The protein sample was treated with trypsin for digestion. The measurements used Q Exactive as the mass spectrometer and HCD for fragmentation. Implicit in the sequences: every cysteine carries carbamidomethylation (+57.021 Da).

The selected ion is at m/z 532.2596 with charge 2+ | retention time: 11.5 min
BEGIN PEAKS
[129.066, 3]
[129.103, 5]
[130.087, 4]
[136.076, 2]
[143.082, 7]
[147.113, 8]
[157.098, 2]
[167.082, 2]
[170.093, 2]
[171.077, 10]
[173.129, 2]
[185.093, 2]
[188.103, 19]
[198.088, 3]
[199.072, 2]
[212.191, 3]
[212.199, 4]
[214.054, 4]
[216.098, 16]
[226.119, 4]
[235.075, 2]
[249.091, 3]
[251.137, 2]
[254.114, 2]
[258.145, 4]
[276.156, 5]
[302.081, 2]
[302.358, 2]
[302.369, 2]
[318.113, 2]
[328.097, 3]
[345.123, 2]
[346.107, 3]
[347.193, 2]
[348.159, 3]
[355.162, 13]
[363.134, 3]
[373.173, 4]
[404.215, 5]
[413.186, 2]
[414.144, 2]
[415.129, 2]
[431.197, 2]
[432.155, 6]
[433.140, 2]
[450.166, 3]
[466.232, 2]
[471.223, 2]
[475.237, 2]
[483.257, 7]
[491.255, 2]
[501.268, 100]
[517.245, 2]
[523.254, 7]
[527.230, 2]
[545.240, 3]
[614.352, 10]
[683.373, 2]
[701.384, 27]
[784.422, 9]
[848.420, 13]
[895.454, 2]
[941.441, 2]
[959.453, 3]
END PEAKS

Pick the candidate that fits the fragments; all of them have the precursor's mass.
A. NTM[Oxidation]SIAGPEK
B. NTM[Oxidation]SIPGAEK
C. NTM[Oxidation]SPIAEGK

Which one? B, NTM[Oxidation]SIPGAEK. Count the b and y ions that match: 11 for A, 13 for B and 9 for C.

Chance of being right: 99%
Assigned peaks:
- y1, 147.113
- y2, 276.156
- y3, 347.193
- y4, 404.215
- y5, 501.268
- y5^2, 251.137
- y6, 614.352
- y7, 701.384
- y8, 848.420
- y9^2, 475.237
- b2, 216.098
- b3, 363.134
- b4, 450.166
- y1-H2O, 129.103
- y1-NH3, 130.087
- y2-H2O, 258.145
- y5-H2O, 483.257
- y7-H2O, 683.373
- y8-CH4SO, 784.422
- y9-H2O^2, 466.232
- b2-H2O, 198.088
- b2-NH3, 199.072
- b3-H2O, 345.123
- b3-NH3, 346.107
- b4-H2O, 432.155
- b4-NH3, 433.140
- b5-H2O, 545.240
- a2, 188.103
- precursor-H2O^2, 523.254
- int. GA, 129.066
- int. PGA, 226.119
- int. M[Oxidation]S, 235.075
- int. TM[Oxidation], 249.091
- int. M[Oxidation]SI, 348.159
- int. PGAE, 355.162